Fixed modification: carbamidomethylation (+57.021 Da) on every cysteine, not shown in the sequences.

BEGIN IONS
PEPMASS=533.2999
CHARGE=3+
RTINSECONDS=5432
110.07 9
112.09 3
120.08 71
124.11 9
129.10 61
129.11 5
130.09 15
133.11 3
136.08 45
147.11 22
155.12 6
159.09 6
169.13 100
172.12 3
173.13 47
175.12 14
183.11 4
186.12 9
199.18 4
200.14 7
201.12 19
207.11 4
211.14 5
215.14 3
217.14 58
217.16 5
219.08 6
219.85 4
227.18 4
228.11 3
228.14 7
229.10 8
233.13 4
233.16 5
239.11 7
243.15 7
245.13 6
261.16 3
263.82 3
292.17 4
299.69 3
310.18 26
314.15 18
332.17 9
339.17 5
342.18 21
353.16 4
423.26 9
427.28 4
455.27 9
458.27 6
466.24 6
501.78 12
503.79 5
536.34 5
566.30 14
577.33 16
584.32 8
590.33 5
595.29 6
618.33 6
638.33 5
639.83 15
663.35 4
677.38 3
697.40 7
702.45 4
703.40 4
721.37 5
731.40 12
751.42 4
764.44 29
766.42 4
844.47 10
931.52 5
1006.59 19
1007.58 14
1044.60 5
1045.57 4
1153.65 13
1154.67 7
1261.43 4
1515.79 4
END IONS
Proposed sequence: LMSLFGGKPMIIYK
Posterior probability: 0.99
PTMs: none | Chemical formula: C76H124N16O17S2 | Calculated mass: 1596.8772 Da | Precursor mass error: +0.4 ppm | Intensity explained: 48% | Bond coverage: 10 of 13 | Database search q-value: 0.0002 | Source protein: Gelsolin (GSN, P06396) | Taxon: Homo sapiens | Precursor neutral mass: 1596.878 Da | Stretches of unproven order: L1-M2, G6-K8
Assignments:
mz,ion
120.08,imm(F)
129.10,y1-H2O
130.09,y1-NH3
136.08,imm(Y)
147.11,y1
217.14,a2
243.15,int. GGK
245.13,b2
292.17,y2-H2O
310.18,y2
314.15,b3-H2O
332.17,b3
342.18,int. PMI
423.26,y3
455.27,int. PMII
503.79,y9^2+
536.34,y4
577.33,y10^2+
677.38,y12^2+
764.44,y6
931.52,b9
1006.59,y9
1153.65,y10

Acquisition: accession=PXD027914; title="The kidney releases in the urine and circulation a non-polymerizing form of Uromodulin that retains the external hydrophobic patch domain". Derived from Homo sapiens. Sample details: material: urine; method: Orbitrap Exploris 480, FAIMS 3 compensation voltages, 180 min gradient. Proteins were proteolysed with trypsin. Which fragmentation method? HCD.